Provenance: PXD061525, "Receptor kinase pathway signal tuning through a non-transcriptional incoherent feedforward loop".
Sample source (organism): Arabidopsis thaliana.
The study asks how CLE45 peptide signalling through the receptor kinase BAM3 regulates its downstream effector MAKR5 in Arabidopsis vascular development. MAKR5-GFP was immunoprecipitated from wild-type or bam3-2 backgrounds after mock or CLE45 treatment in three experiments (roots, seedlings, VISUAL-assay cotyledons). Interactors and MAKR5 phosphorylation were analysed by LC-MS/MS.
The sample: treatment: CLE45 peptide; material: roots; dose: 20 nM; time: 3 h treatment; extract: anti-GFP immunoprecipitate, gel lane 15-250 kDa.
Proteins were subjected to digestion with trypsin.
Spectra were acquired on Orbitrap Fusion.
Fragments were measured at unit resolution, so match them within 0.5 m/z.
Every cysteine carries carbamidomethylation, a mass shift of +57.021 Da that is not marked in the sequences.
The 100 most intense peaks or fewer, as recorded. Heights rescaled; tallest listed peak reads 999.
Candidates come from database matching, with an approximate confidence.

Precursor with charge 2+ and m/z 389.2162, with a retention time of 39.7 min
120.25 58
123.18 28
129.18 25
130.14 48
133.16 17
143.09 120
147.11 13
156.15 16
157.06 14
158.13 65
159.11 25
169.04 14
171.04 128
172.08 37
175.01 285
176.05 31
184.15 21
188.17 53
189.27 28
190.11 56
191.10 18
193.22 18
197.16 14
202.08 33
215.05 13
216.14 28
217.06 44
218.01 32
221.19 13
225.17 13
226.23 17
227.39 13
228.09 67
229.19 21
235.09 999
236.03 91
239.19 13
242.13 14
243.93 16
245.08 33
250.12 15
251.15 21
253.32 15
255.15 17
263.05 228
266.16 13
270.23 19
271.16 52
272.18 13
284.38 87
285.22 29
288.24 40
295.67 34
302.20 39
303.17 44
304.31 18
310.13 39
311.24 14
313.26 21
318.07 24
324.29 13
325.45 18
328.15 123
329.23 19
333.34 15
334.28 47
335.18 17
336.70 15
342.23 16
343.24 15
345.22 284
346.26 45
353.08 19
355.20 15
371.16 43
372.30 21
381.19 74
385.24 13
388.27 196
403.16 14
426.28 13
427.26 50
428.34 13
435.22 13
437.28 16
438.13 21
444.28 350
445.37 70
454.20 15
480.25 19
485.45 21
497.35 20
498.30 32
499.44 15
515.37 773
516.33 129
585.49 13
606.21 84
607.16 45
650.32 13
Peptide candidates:
* DFAVGLR - 0.98
Formula: C35H56N10O10
Theoretical neutral mass: 776.4181 Da
Explained intensity: 58%
Backbone bonds with an ion: 5 of 6
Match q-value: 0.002
Fragment matches: y_1-NH3 = 158.13, y_1 = 175.01, a_2 = 235.09, b_2-H2O = 245.08, b_2 = 263.05, y_2-NH3 = 271.16, y_2 = 288.24, y_3-NH3 = 328.15, y_3 = 345.22, y_4-NH3 = 427.26, y_4-NH3 isotope = 428.34, y_4 = 444.28, y_4 isotope = 445.37, y_5-NH3 = 498.30, y_5 = 515.37, y_5 isotope = 516.33